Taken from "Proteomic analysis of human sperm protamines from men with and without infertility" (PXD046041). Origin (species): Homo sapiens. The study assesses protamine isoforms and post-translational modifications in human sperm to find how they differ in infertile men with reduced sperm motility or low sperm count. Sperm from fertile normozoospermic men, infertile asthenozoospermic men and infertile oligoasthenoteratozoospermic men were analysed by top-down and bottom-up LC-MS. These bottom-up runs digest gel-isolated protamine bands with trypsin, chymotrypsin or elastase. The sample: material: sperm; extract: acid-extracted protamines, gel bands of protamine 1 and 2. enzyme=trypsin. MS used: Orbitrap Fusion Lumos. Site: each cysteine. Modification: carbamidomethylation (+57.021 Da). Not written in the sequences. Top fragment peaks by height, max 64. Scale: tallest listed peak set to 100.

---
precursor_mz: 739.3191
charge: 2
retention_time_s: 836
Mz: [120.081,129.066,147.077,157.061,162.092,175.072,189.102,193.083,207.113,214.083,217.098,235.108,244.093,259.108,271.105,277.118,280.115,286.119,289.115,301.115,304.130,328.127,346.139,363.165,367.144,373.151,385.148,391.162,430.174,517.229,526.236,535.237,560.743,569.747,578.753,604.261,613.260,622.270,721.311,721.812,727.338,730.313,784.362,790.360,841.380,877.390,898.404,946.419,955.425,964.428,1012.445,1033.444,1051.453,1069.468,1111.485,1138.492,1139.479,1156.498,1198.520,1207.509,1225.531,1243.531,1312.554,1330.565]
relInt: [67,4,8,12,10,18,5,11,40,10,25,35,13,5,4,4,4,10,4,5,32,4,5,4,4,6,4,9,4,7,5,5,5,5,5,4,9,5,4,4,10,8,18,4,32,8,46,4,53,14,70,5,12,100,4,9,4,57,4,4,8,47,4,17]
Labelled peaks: 193.083 = y2 +SS, 280.115 = y3 +S, 367.144 = y4 +S, 727.338 = y7 +GRF, 784.362 = y8 +G, 841.380 = y9 +G, 898.404 = y10 +G, 955.425 = y11 +G, 1012.445 = y12 +G, 1069.468 = y13 +G, 535.237 = y13²⁺, 1156.498 = y14 +S, 578.753 = y14²⁺, 1243.531 = y15 +S, 622.270 = y15²⁺, 1330.565 = y16 +S, 235.108 = b2 +FS, 964.428 = b12, 1111.485 = b13 +F, 1198.520 = b14 +S, 175.072 = y2-H2O, 1051.453 = y13-H2O, 526.236 = y13-H2O²⁺, 1138.492 = y14-H2O, 1139.479 = y14-NH3, 569.747 = y14-H2O²⁺, 1225.531 = y15-H2O, 613.260 = y15-H2O²⁺, 1312.554 = y16-H2O, 217.098 = b2-H2O, 304.130 = b3-H2O, 391.162 = b4-H2O, 946.419 = b12-H2O, 207.113 = a2, 730.313 = parent-H2O²⁺, 289.115 = int SSGG, 120.081 = imm. F
Call: FSSSGGGGGGGRFSSSS - 99%
Modifications: none
Calculated mass: 1476.6229 Da
Bonds covered: 14 of 16
Species: Homo sapiens
Stretches of unproven order: G11-R12